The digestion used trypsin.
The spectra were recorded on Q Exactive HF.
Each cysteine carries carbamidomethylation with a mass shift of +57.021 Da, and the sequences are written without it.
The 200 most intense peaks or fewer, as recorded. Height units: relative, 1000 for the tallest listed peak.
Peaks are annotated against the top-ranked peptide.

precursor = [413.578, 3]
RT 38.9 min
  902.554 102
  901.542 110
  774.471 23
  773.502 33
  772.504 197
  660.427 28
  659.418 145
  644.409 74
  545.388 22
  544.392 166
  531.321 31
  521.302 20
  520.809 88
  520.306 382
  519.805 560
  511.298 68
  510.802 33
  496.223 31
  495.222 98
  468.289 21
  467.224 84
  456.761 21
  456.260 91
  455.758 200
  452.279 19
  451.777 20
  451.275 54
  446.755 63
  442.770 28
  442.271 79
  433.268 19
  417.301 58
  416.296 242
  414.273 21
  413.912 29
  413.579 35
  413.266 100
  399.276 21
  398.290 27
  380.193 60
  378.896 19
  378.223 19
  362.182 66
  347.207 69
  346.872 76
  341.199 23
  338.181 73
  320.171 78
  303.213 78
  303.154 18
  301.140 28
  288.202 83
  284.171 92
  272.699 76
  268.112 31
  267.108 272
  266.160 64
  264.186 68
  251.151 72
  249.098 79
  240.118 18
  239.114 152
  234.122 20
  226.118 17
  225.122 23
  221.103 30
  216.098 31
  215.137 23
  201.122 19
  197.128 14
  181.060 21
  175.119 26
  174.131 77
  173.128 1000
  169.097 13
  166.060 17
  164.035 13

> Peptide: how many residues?
It has 10 residues.

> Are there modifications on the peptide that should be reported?
None.

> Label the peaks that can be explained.
a2 = 173.128, a2 isotope = 174.131, b2 = 201.122, internal-HE-CO = 239.114, internal-HE-CO isotope = 240.118, internal-HE-H2O = 249.098, internal-IH = 251.151, y4-NH3++ = 264.186, internal-HE = 267.108, internal-HE isotope = 268.112, y4++ = 272.699, y2 = 303.213, b3-H2O = 320.171, b3 = 338.181, y8+++ = 346.872, y8+++ isotope = 347.207, internal-IHE-H2O = 362.182, internal-IHE = 380.193, p+++ = 413.579, p+++ isotope = 413.912, y3 = 416.296, y3 isotope = 417.301, y7-H2O++ = 442.271, y7-H2O++ isotope = 442.770, y7++ = 451.275, y7++ isotope = 451.777, y7++ 2nd isotope = 452.279, b4 = 467.224, internal-HEID = 495.222, internal-HEID isotope = 496.223, y8-H2O++ = 510.802, y8++ = 519.805, y8++ isotope = 520.306, y8++ 2nd isotope = 520.809, y4 = 544.392, y5 = 659.418, y5 isotope = 660.427, y6 = 772.504, y6 isotope = 773.502, y7 = 901.542, y7 isotope = 902.554

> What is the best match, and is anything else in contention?
SIHEIDKIRK [0.99]